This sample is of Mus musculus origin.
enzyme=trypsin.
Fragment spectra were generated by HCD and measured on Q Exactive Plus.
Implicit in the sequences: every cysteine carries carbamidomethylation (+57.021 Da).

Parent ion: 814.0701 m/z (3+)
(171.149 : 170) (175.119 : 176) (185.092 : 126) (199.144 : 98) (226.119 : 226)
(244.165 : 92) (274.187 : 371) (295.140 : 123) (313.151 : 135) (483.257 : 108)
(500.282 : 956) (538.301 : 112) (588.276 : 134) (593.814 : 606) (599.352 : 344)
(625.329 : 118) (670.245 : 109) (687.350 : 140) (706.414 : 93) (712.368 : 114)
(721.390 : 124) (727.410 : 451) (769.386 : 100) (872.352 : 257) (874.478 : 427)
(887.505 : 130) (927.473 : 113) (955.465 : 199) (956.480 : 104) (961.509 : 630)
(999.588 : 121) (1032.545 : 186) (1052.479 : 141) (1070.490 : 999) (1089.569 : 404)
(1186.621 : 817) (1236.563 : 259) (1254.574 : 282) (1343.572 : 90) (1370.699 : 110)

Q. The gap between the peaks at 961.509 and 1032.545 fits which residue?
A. Between the peaks lies a gap of 71.036, matching alanine (A), for which the residue mass is 71.037.

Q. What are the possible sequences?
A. VVTTHSSGWDPSPGASFQVPEVR (confident)

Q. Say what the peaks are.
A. a2 = 171.149, y1 = 175.119, int PS = 185.092, b2 = 199.144, int PGA = 226.119, y2 = 274.187, int SPGA = 313.151, y4-NH3 = 483.257, y4 = 500.282, b5 = 538.301, int PGASFQ = 588.276, y11 2+ = 593.814, y5 = 599.352, b6 = 625.329, b7 = 712.368, y6 = 727.410, b8 = 769.386, y7 = 874.478, a9 = 927.473, b9 = 955.465, y8 = 961.509, y9 = 1032.545, b10-H2O = 1052.479, b10 = 1070.490, y10 = 1089.569, y11 = 1186.621, b12-H2O = 1236.563, b12 = 1254.574, y13 = 1370.699

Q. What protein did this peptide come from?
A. MAP6 domain-containing protein 1 (Map6d1, Q14BB9), residues 149 to 171.